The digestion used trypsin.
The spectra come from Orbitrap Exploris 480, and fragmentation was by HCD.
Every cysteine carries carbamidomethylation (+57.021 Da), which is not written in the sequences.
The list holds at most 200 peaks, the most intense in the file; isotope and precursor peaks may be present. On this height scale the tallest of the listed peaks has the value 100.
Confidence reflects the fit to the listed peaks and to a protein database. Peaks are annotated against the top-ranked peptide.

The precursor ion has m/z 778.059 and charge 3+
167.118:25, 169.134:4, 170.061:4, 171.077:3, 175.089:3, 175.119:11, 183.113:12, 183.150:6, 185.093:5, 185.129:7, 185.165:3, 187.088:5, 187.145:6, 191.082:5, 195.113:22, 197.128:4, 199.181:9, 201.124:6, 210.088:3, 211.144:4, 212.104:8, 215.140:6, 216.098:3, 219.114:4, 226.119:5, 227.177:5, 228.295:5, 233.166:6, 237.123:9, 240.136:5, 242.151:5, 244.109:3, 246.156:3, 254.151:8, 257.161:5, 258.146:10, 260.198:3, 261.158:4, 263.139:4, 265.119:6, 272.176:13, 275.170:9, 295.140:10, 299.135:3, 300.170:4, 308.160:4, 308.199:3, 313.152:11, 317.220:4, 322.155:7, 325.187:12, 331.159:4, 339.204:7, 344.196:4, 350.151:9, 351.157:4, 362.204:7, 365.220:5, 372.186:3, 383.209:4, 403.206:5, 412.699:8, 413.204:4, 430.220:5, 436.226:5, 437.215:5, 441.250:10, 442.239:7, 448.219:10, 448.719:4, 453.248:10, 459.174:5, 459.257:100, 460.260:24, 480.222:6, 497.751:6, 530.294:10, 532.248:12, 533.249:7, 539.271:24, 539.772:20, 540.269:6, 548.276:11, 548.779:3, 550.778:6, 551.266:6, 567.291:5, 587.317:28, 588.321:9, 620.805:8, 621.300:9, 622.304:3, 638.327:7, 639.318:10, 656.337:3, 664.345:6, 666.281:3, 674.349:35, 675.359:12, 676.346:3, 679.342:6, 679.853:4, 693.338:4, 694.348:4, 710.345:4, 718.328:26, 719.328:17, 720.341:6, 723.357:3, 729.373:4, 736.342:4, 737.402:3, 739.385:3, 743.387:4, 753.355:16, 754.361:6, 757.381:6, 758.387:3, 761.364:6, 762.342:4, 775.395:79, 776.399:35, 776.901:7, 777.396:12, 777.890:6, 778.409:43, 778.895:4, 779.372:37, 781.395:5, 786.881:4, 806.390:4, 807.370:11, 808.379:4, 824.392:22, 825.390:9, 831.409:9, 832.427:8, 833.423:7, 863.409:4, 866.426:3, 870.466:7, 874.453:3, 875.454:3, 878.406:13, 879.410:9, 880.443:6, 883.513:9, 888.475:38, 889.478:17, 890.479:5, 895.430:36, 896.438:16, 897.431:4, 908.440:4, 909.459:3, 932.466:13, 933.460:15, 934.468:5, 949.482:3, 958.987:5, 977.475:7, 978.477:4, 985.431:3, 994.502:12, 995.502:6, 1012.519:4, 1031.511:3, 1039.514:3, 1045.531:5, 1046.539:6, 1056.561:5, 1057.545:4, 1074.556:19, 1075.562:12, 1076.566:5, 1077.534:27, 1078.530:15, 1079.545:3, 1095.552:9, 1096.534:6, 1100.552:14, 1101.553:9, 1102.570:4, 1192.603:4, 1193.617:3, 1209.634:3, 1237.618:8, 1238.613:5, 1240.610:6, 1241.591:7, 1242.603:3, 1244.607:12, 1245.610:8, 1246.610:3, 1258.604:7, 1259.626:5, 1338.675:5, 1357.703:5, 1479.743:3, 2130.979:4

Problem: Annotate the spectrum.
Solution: 275.170 (y2 +QK), 362.204 (y3 +S), 459.257 (y4 +P), 530.294 (y5 +A), 587.317 (y6 +G), 674.349 (y7 +S), 775.395 (y8 +T), 888.475 (y9 +L), 1074.556 (y10 +W), 1237.618 (y11 +Y), 1338.675 (y12 +T), 212.104 (b2 +NP), 325.187 (b3 +L), 453.248 (b4 +Q), 567.291 (b5 +N), 638.327 (b6 +A), 753.355 (b7 +D), 824.392 (b8 +A), 895.430 (b9 +A), 994.502 (b10 +V), 1095.552 (b11 +T), 1258.604 (b12 +Y), 257.161 (y2-H2O), 258.146 (y2-NH3), 344.196 (y3-H2O), 441.250 (y4-H2O), 656.337 (y7-H2O), 757.381 (y8-H2O), 870.466 (y9-H2O), 1056.561 (y10-H2O), 1057.545 (y10-NH3), 1100.552 (y21-H2O 2+), 308.160 (b3-NH3), 621.300 (b6-NH3), 806.390 (b8-H2O), 807.370 (b8-NH3), 878.406 (b9-NH3), 977.475 (b10-NH3), 1077.534 (b11-H2O), 1240.610 (b12-H2O), 1241.591 (b12-NH3), 183.113 (internal VT-H2O), 183.150 (internal PL-CO), 185.093 (internal PS), 187.145 (internal LT-CO), 197.128 (internal LT-H2O), 201.124 (internal VT), 211.144 (internal PL), 215.140 (internal LT), 216.098 (internal SQ), 226.119 (internal GAP), 237.123 (internal TY-CO), 242.151 (internal LQ), 265.119 (internal TY), 272.176 (internal WL-CO), 295.140 (internal PSQ-H2O), 300.170 (internal WL), 313.152 (internal PSQ), 322.155 (internal YW-CO), 339.204 (internal PLQ), 350.151 (internal YW), 351.157 (internal YW isotope), 460.260 (y4 isotope), 588.321 (y6 isotope), 622.304 (b6-NH3 isotope), 675.359 (y7 isotope), 754.361 (b7 isotope), 758.387 (y8-H2O isotope), 776.399 (y8 isotope), 777.396 (y8 2nd isotope), 808.379 (b8-NH3 isotope), 825.390 (b8 isotope), 879.410 (b9-NH3 isotope), 889.478 (y9 isotope), 890.479 (y9 2nd isotope), 896.438 (b9 isotope), 978.477 (b10-NH3 isotope), 995.502 (b10 isotope), 1075.562 (y10 isotope), 1076.566 (y10 2nd isotope), 1078.530 (b11-H2O isotope), 1238.613 (y11 isotope), 1242.603 (b12-NH3 isotope)

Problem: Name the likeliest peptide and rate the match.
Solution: {"NPLQNADAAVTYWLTSGAPSQK": "firm, 99%"}